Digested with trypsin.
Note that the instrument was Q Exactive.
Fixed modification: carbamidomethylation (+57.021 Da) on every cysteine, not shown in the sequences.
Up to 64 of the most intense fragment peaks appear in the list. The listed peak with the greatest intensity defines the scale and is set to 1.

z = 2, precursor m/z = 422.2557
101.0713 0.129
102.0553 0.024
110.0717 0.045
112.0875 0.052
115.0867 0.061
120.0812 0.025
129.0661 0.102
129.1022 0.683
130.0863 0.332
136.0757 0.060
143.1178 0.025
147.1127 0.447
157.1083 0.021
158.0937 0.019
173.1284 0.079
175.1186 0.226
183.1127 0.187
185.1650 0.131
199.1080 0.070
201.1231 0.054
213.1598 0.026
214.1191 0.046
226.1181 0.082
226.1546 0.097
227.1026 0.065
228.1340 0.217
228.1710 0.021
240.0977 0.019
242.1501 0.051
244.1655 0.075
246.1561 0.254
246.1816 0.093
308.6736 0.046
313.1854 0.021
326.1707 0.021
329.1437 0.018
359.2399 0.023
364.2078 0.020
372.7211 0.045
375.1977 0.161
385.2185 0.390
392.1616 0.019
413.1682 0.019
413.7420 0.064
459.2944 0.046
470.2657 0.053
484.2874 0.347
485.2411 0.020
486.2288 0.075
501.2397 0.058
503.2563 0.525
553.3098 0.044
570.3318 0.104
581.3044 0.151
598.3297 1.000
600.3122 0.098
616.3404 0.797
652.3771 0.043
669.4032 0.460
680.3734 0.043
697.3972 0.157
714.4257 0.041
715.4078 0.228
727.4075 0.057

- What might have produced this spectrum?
  #1 RIDVNVK - 95%

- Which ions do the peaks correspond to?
  b5 at 598.3297, y1-18 at 129.1022, a6 at 669.4032, y1 at 147.1127, b3 at 385.2185, b4 at 484.2874, y1-17 at 130.0863, b6 at 697.3972, b5-17 at 581.3044, a5 at 570.3318, y2 at 246.1816, prec-17(2+) at 413.7420, R-17 immonium at 112.0875, y4 at 459.2944, b6-17 at 680.3734, y2-18 at 228.1710, internal-VNV at 313.1854, internal-DVN at 329.1437

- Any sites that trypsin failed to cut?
  1 in total, after R1.

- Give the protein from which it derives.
  Coatomer subunit beta' (SHCRBa_161_F21_R_50, A0A059Q1F3, Saccharum hybrid), residues 461 to 467.

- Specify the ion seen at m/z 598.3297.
  The peak at m/z 598.3297 is assigned to b5, which represents the first 5 residues (RIDVN), charge 1+.

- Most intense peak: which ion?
  The peak at m/z 598.3297 is the ion b5, which here means the first 5 residues (RIDVN), charge 1+.